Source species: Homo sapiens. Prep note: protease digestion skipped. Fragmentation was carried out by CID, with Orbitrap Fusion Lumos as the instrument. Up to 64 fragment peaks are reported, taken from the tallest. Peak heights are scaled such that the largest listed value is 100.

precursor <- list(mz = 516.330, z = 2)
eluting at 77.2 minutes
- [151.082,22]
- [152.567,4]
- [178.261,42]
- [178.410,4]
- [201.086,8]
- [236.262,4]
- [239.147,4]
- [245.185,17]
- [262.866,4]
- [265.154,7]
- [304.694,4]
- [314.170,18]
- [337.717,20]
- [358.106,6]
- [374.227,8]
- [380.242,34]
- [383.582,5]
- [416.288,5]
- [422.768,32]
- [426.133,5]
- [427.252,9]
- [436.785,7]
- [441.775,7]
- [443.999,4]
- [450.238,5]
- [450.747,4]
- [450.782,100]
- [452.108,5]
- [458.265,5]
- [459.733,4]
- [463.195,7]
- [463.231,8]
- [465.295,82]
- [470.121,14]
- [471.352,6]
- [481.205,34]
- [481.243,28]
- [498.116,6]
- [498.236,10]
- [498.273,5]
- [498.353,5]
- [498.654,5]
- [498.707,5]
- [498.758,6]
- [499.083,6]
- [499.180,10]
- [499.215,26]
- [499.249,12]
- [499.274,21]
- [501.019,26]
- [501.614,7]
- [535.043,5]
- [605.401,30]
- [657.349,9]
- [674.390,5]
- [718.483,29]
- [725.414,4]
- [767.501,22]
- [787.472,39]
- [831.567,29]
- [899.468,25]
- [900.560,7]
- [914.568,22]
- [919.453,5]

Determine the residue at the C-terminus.
That is valine (V).

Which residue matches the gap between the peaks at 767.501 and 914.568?
The spacing of 147.067 matches phenylalanine (F), whose residue mass is 147.068.

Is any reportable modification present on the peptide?
None to report.

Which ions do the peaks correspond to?
y2 265.154, y5 605.401, y6 718.483, y7 831.567, y7^2 416.288, b2 201.086, b3 314.170, b4 427.252, b7 767.501, b8 914.568

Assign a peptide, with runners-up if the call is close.
AEIIVKIFV (prob. 99%)

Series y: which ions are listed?
y2, y5, y6 and y7.

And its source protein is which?
Poly(U)-binding-splicing factor PUF60 (PUF60, Q9UHX1), residues 509 to 517.